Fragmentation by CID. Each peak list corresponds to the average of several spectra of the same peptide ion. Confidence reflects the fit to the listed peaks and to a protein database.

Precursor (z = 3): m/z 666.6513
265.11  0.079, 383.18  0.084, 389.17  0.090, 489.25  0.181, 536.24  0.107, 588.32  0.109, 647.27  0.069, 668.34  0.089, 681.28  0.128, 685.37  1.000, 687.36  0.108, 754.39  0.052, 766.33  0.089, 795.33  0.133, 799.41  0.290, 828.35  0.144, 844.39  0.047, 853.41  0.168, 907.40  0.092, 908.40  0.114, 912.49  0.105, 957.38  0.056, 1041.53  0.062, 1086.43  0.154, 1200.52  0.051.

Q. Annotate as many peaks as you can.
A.
489.25: y3 +QWR
588.32: y4 +V
685.37: y5 +P
799.41: y6 +N
912.49: y7 +L
1041.53: y8 +E
853.41: y14(2+)
681.28: b6
828.35: b7 +F
957.38: b8 +E
1086.43: b9 +E
668.34: y5-NH3
265.11: a2
389.17: internal PGYA
536.24: internal PGYAF

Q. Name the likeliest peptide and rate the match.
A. YEPGYAFEELNPVQWR
Conf.: very high
Other candidates: nothing close

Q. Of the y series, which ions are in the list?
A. y3, y4, y5, y6, y7, y8 and y14.

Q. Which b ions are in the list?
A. b6, b7, b8 and b9.

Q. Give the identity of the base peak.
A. The ion observed at m/z 685.37 is y5. It represents the last 5 residues (PVQWR), charge 1+.